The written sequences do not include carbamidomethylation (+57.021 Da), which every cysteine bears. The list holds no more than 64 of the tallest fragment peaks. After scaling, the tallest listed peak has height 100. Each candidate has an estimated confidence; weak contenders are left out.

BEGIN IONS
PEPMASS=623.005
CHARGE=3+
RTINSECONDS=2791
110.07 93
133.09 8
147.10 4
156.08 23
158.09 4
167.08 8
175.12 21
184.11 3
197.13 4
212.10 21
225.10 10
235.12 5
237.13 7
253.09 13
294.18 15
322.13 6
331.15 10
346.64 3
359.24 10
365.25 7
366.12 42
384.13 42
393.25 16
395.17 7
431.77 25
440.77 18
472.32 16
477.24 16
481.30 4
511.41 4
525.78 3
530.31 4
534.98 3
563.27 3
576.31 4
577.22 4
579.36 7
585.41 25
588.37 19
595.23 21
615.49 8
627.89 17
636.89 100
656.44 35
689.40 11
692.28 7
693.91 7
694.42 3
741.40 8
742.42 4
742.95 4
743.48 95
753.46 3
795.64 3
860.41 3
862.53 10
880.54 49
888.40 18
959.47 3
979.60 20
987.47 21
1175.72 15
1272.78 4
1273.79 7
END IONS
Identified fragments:
y1 +R	175.12
y3 +AL	359.24
y4 +L	472.32
y5 +L	585.41
y6 +A	656.44
y7 +S	743.48
y8 +H	880.54
y8^2	440.77
y9 +V	979.60
y11 +PV	1175.72
y11^2	588.37
y12 +P	1272.78
y12^2	636.89
y13^2 +N	693.91
b3 +MDH	384.13
b5 +PN	595.23
b6 +P	692.28
b6^2	346.64
b7^2 +P	395.17
b8 +V	888.40
b9 +V	987.47
y1-NH3	158.09
y8-H2O	862.53
y8-H2O^2	431.77
y9-H2O^2	481.30
y11-H2O^2	579.36
y12-H2O^2	627.89
b3-H2O	366.12
b5-H2O	577.22
a8	860.41
a9	959.47
internal PN-CO	184.11
internal PV	197.13
internal PN	212.10
internal HS	225.10
internal HP	235.12
internal VH	237.13
internal DH	253.09
internal PPV	294.18
internal PPVV	393.25
internal PPVVH	530.31
imm. H	110.07
y12 iso1	1273.79
Suggested sequence: MDHPNPPVVHSALLALR
Confidence: 0.99
Modifications: none | Molecular formula: C83H135N25O22S | Theoretical neutral mass: 1865.9934 Da | Protein: Armadillo repeat-containing protein 1 (ARMC1, Q9NVT9) | Protein positions: 48-64 | Order taken from the database: M1-H3, A15-L16

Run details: Taxon: Homo sapiens. The fragments were produced by HCD.